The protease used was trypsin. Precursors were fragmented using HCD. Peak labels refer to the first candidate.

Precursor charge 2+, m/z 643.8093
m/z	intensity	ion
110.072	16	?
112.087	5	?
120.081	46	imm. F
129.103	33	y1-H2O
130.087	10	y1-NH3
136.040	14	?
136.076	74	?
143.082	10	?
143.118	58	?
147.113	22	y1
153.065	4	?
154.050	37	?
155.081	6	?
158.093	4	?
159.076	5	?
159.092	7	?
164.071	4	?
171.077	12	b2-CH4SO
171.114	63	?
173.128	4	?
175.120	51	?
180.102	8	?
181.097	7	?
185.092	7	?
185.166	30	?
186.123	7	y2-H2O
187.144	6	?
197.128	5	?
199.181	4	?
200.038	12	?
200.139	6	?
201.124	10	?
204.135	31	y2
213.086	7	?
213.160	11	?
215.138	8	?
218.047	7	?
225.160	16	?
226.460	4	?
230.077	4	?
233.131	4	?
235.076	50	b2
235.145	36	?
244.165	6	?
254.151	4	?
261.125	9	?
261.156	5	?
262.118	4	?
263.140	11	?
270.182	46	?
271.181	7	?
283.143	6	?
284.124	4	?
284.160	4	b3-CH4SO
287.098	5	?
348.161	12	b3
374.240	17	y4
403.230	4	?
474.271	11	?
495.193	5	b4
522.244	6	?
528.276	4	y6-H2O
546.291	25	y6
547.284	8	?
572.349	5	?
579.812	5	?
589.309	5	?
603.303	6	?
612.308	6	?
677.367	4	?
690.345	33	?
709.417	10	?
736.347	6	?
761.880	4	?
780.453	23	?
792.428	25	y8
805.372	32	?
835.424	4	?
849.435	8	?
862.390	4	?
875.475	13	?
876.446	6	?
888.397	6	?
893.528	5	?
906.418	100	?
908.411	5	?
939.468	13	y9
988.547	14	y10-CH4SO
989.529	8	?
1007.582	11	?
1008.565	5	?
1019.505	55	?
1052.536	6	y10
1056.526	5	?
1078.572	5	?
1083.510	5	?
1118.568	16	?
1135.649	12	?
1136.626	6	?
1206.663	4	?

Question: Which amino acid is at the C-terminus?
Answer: The residue is lysine (K).

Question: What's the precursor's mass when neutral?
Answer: Using (m/z − 1.00728) × 2, the mass is 1285.604 Da.

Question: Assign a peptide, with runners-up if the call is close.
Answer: SM[Oxidation]IM[Oxidation]FVGDGIGK
P(correct): 0.99
Not ruled out: none close

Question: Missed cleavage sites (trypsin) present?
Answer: There are none.

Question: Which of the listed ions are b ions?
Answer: b2, b3 and b4.

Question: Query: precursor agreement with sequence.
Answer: Taking 643.8096 as the calculated m/z, the error equals -0.5 ppm.